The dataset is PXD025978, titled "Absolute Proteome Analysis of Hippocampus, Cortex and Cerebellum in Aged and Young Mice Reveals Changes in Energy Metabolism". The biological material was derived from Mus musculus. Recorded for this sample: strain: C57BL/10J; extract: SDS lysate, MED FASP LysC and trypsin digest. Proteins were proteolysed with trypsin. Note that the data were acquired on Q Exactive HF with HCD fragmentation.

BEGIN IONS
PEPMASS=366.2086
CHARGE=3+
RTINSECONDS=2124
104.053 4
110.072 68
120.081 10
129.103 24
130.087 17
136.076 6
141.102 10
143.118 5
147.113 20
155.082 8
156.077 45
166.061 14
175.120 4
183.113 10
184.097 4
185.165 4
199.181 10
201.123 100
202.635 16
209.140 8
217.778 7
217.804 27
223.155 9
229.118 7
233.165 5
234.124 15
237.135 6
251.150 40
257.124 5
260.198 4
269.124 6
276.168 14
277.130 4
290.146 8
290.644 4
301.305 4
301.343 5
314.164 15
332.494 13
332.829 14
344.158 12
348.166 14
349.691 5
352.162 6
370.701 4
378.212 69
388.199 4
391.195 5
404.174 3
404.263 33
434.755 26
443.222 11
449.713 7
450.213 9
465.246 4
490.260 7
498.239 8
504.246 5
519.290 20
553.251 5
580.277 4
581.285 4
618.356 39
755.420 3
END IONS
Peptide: DLLHVDTRK
Confidence: confident
Precursor error: +0.3 ppm
Bonds covered: 6 of 8
Organism: Mus musculus
Stretches of unproven order: D1-L2, T7-R8
Annotation:
* 147.113 = y1
* 404.263 = y3
* 202.635 = y3++
* 519.290 = y4
* 618.356 = y5
* 755.420 = y6
* 378.212 = y6++
* 434.755 = y7++
* 229.118 = b2
* 129.103 = y1-H2O
* 130.087 = y1-NH3
* 201.123 = a2
* 209.140 = internal-HV-CO
* 223.155 = internal-LH-CO
* 237.135 = internal-HV
* 251.150 = internal-LH
* 352.162 = internal-HVD
* 465.246 = internal-LHVD
* 110.072 = imm H